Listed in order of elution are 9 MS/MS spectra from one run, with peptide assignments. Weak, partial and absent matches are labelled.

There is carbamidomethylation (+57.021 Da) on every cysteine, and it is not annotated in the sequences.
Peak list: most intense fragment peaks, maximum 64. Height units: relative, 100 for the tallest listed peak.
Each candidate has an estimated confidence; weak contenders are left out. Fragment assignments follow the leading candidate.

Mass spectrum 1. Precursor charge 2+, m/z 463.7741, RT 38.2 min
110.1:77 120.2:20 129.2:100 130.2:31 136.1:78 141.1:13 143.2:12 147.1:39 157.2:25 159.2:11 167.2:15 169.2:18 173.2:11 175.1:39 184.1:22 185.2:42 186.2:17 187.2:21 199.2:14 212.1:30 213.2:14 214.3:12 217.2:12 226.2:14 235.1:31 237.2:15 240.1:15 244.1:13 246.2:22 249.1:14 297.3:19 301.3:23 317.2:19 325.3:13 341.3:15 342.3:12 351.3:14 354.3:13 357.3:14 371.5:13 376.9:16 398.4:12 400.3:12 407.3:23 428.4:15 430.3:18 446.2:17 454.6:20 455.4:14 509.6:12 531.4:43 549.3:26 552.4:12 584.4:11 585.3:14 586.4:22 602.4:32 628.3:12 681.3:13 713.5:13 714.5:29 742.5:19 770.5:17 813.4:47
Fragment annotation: no assignments
Best candidate: no peptide assigned

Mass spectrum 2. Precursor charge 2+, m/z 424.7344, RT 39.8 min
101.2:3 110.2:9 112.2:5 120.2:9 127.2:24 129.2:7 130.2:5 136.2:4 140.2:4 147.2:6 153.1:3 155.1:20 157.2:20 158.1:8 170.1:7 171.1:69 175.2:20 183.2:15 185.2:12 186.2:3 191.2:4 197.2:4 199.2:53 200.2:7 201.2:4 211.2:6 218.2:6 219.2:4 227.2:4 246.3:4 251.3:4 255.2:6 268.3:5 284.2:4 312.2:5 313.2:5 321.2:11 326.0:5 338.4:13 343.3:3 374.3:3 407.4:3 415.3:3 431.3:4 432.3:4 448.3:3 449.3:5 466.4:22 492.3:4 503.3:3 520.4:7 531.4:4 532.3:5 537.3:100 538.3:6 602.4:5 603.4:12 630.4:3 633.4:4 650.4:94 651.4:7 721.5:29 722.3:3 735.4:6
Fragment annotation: no assignments
Best candidate: unidentified

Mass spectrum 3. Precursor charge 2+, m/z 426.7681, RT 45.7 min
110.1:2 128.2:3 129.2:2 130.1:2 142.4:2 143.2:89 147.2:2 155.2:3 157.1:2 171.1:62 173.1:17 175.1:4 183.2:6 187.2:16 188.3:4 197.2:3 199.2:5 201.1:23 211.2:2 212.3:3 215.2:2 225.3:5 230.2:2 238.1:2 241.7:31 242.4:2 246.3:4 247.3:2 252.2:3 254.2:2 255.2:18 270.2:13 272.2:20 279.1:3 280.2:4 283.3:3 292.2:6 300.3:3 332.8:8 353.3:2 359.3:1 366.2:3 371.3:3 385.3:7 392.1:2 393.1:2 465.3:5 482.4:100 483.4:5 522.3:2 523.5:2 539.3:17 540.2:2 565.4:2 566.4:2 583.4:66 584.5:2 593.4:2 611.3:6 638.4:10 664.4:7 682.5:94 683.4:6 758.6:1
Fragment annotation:
143.2	a2
171.1	b2
175.1	y1
241.7	y4^2+
252.2	b3-H2O
255.2	y2-NH3
270.2	b3
272.2	y2
292.2	y5^2+
371.3	b4
385.3	y3
465.3	y4-NH3
482.4	y4
483.4	y4 isotope
583.4	y5
584.5	y5 isotope
664.4	y6-H2O
682.5	y6
683.4	y6 isotope
Best candidate: AVVTPLPR [95%]

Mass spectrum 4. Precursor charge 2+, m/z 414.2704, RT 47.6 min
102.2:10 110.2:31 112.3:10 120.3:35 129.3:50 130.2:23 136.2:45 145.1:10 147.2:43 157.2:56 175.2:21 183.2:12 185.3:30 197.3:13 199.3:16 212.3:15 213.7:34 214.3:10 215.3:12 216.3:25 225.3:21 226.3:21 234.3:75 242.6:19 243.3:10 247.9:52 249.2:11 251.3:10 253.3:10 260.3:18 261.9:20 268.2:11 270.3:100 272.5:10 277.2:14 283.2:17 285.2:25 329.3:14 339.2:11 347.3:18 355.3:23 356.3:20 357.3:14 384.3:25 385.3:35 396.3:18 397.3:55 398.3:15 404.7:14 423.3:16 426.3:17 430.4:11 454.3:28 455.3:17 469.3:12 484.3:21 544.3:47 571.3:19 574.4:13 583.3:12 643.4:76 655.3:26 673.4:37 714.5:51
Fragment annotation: no assignments
Best candidate: none found

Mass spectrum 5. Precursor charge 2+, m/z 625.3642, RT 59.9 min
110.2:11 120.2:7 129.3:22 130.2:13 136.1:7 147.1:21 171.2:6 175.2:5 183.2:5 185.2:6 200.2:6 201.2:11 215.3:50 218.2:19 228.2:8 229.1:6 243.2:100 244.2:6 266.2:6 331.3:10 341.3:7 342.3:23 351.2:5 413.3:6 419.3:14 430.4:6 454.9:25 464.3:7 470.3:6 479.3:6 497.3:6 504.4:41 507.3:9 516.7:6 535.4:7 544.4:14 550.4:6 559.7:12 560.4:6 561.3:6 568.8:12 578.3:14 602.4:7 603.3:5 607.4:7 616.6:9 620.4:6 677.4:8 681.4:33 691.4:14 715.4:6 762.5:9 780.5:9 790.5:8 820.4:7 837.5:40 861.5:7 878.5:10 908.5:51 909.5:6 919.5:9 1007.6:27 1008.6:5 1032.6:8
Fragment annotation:
136.1	immonium Y
147.1	y1
215.3	a2
243.2	b2
342.3	b3
454.9	y7^2+
504.4	y8^2+
550.4	b5-H2O
568.8	y9^2+
616.6	p-H2O^2+
681.4	b6
908.5	y7
909.5	y7 isotope
1007.6	y8
1008.6	y8 isotope
Best candidate: [Acetyl]-AEVIIIMKYK [80%]

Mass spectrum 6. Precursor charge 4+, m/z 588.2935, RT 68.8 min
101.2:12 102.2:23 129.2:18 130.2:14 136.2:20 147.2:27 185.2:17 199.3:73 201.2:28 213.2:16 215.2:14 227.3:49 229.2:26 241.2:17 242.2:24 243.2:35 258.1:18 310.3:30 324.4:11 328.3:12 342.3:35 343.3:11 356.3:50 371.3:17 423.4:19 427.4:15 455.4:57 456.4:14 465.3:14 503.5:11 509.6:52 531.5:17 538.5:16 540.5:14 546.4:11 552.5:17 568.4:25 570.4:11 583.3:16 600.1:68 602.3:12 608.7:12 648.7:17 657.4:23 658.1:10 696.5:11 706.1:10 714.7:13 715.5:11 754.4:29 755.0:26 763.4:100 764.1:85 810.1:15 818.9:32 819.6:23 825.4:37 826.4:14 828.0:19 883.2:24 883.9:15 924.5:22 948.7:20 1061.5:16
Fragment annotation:
136.2	immonium Y
147.2	y1
199.3	a2
227.3	b2
310.3	y2
328.3	a3
356.3	b3
423.4	y3
427.4	a4
455.4	b4
456.4	b4 isotope
531.5	y9^2+
540.5	a5
568.4	b5
600.1	y10^2+
696.5	b6
714.7	y12^2+
825.4	y7
826.4	y7 isotope
924.5	y8
1061.5	y9
Best candidate: ILEVLQEPDNHHVSAEDLYK at M+1 [90%]

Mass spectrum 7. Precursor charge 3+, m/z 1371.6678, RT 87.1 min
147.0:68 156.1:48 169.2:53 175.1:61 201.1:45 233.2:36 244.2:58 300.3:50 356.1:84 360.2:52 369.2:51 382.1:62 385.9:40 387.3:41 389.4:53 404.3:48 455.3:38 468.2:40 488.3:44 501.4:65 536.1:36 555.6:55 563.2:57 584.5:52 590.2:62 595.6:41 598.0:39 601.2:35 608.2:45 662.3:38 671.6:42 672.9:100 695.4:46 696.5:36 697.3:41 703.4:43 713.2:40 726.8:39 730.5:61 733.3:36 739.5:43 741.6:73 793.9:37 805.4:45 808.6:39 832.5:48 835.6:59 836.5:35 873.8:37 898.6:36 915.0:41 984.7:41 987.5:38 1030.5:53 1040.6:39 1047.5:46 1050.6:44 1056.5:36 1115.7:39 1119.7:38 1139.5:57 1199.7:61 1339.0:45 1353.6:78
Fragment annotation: no assignments
Best candidate: unassigned

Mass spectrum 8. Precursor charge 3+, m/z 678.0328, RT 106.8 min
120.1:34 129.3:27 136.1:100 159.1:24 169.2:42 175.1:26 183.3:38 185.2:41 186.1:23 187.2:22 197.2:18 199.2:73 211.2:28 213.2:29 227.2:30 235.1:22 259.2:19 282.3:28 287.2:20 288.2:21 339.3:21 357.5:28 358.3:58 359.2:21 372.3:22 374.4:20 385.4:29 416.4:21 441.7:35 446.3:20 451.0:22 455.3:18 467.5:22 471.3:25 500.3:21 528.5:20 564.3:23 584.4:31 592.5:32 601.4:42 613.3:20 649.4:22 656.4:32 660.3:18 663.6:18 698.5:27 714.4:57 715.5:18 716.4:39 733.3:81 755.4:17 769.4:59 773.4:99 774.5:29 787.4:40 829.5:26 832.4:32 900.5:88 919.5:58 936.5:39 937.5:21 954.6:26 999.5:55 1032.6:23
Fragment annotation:
175.1	y1
259.2	y5^2+
288.2	y2
339.3	b3
416.4	y4
451.0	y8^2+
500.3	y9^2+ or y5-NH3
601.4	b5
660.3	y12^2+
714.4	b6
715.5	b6 isotope
716.4	y13^2+
755.4	y7-NH3
900.5	y8
999.5	y9
Best candidate: QPLM[Oxidation]DIMGMVKRVTGALR [98%]

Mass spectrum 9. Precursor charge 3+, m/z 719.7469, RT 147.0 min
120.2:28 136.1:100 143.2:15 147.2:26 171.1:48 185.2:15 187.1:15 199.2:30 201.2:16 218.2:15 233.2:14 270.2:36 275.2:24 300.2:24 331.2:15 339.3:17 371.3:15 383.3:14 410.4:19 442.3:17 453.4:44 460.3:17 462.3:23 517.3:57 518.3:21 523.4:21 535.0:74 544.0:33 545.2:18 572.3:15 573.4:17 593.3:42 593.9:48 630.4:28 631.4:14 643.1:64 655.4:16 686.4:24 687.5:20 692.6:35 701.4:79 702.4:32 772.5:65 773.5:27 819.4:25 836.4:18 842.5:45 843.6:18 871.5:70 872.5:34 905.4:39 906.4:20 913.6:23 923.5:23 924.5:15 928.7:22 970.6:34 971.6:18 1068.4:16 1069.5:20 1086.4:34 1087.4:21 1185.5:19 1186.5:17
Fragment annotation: no assignments
Best candidate: none found

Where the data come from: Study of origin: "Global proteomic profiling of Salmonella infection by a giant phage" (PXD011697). Conditions of this sample: organism: Salmonella enterica serovar Typhimurium; material: cells; medium: M9CA medium with glucose. The digest was prepared with trypsin. MS/MS acquired on Orbitrap Fusion Lumos. The fragment scans are low resolution (about ±0.5 m/z).